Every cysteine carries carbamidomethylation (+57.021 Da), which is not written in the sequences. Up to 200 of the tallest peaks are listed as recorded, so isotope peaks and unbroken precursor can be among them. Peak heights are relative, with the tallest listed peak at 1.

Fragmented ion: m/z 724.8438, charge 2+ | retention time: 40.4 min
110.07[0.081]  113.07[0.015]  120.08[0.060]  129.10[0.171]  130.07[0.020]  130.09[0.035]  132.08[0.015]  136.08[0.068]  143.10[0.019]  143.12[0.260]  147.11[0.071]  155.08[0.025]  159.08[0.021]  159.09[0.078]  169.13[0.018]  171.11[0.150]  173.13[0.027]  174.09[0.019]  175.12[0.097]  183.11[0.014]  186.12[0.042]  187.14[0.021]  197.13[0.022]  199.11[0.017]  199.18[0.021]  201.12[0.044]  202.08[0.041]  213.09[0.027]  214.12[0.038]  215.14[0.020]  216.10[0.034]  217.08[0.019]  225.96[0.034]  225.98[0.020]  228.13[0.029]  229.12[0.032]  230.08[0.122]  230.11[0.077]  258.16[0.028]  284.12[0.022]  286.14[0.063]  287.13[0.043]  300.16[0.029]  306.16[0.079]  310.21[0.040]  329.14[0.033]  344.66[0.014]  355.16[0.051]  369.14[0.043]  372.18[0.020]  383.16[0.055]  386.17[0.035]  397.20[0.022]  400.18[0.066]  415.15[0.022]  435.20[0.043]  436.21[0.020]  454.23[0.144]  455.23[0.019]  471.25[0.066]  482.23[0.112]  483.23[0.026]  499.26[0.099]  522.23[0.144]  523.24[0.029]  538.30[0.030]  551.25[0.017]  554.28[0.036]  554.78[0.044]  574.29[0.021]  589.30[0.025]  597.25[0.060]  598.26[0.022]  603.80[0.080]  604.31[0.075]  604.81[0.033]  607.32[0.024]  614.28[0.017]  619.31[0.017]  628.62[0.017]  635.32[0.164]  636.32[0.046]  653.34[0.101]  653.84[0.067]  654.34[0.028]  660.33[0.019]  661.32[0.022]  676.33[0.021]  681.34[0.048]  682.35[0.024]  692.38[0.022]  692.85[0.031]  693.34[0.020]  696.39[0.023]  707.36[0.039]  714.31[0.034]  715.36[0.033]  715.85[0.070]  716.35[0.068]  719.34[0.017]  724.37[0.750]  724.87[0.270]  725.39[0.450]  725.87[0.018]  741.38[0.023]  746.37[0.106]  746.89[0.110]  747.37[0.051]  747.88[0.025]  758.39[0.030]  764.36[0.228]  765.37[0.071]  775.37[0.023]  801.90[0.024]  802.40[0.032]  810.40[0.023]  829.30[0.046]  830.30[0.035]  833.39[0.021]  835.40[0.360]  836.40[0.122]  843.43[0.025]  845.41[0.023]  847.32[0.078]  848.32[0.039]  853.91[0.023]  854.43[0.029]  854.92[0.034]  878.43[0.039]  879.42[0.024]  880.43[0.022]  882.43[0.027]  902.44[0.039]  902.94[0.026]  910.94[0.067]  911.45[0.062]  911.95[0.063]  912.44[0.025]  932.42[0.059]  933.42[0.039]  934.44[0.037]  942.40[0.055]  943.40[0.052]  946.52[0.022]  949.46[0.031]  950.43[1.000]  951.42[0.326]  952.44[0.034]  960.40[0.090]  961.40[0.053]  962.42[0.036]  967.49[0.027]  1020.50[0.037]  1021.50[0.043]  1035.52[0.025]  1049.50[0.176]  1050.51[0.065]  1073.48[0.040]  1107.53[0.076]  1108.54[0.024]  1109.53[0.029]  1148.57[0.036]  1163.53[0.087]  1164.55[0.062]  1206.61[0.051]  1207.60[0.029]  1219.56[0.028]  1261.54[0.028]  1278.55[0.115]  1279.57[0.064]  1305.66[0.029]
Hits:
  GLDNVDAELSEMR (good)
PTMs: none
Chemical formula: C58H97N17O24S
Theoretical neutral mass: 1447.6613 Da
Explained intensity: 42%
Bond coverage: 11 of 12
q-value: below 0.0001
Residues whose order the peaks leave open: G1-L2
Fragment annotation: 175.12 y1; 306.16 y2; 435.20 y3; 522.23 y4; 635.32 y5; 764.36 y6; 835.40 y7; 950.43 y8; 1049.50 y9; 1163.53 y10; 1278.55 y11; 171.11 b2; 286.14 b3; 400.18 b4; 499.26 b5; 614.28 b6; 932.42 y8-H2O; 1261.54 y11-NH3; 383.16 b4-NH3; 482.23 b5-NH3; 597.25 b6-NH3; 143.12 a2; 471.25 a5; 173.13 internal LS-CO; 183.11 internal LS-H2O; 186.12 internal NV-CO; 201.12 internal LS; 202.08 internal DN-CO; 214.12 internal NV; 229.12 internal LD; 230.08 internal DN; 329.14 internal DNV; 483.23 b5-NH3 isotope; 523.24 y4 isotope; 598.26 b6-NH3 isotope; 636.32 y5 isotope; 765.37 y6 isotope; 836.40 y7 isotope; 951.42 y8 isotope; 1050.51 y9 isotope

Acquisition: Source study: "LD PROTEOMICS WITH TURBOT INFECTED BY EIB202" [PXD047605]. Sample organism: Scophthalmus maximus. Sample conditions: material: liver lipid droplets; time: 48 hours post-injection; treatment: PBS injection (control). Cleaved with trypsin. These are HCD spectra acquired on Q Exactive HF.